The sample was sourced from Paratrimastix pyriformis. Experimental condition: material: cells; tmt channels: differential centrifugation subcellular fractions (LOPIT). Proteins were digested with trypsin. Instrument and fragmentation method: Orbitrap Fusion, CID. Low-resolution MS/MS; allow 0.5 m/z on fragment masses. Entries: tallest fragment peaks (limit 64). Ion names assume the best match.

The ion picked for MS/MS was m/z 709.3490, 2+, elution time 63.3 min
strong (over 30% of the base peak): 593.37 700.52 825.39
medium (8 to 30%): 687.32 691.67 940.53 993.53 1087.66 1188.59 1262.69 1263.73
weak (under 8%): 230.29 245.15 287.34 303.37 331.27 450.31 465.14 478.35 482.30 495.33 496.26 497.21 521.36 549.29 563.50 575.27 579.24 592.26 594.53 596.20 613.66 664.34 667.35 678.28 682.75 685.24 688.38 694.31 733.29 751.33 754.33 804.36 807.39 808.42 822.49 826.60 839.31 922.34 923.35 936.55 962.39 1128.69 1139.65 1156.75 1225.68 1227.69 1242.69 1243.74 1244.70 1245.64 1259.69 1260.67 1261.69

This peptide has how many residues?
11 residues long.

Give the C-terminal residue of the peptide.
Arginine [R].

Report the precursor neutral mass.
The neutral mass is 1416.683 Da, from (m/z − 1.00728) × 2.

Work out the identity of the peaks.
245.15: y2-NH3+ | 303.37: a1+ | 331.27: b1+ | 478.35: b2+ | 482.30: y4+ | 579.24: y5-NH3+ | 593.37: b3+ | 594.53: b3+ isotope | 596.20: y5+ | 664.34: b4+ | 667.35: y6+ | 700.52: p-H2O++ | 733.29: b5-H2O+ | 751.33: b5+ | 754.33: y7+ | 807.39: y8-H2O+ | 822.49: b6+ | 825.39: y8+ | 936.55: b7+ | 940.53: y9+ | 993.53: b8+ | 1087.66: y10+ | 1128.69: a9+ | 1156.75: b9+ | 1243.74: b10+ | 1244.70: b10+ isotope

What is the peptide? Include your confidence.
[+229.1629]-TFDASANGYSR (near certain, 99%)

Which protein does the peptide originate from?
Narbonolide/10-deoxymethynolide synthase PikA1 (PAPYR_8948, A0ABQ8U9J5), residues 3057 to 3067.

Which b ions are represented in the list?
b1, b2, b3, b4, b5, b6, b7, b8, b9 and b10.